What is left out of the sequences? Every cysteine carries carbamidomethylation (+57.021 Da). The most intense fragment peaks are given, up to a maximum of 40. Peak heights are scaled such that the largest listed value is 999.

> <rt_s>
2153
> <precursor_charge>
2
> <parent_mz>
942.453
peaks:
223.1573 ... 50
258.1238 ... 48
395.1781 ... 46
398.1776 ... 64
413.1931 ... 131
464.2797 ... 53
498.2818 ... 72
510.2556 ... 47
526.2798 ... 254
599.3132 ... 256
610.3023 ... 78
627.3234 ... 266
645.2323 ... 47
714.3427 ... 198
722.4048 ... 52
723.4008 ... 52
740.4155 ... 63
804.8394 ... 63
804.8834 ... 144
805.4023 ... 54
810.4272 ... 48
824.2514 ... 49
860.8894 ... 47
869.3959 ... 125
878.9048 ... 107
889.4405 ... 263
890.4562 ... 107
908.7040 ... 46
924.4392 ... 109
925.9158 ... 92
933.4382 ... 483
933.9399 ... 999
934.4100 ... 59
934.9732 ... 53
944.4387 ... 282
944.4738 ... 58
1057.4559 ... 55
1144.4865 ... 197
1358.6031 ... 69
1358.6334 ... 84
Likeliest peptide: QFHITLSNNDDHSLDK
Estimated confidence: 99%
Calculated mass: 1882.8810 Da
Intensity explained: 65%
Bonds covered: 9 of 15
Observed mass: 1882.891 Da
Peak annotations: y(5) 599.3132; y(6) 714.3427; y(9) 1057.4559; y(10) 1144.4865; y(14)++ 804.8834; b(3) 413.1931; b(4) 526.2798; b(5) 627.3234; b(6) 740.4155; b(15)++ 869.3959; b(2)-H2O 258.1238; b(3)-H2O 395.1781; b(5)-NH3 610.3023; b(6)-H2O 722.4048; b(15)-NH3++ 860.8894; a(4) 498.2818; parent-H2O++ 933.4382; parent-NH3++ 933.9399

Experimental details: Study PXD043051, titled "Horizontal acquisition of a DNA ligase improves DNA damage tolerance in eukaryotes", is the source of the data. This one is from Adineta vaga. Bdelloid rotifer Adineta vaga was exposed to X-ray radiation and its soluble proteome was compared with non-irradiated animals at several times after irradiation. The aim was to find proteins induced by ionizing radiation, such as a horizontally acquired DNA ligase. Recorded for this sample: material: whole animal soluble protein extract. Enzyme: trypsin. These spectra were measured on timsTOF Pro.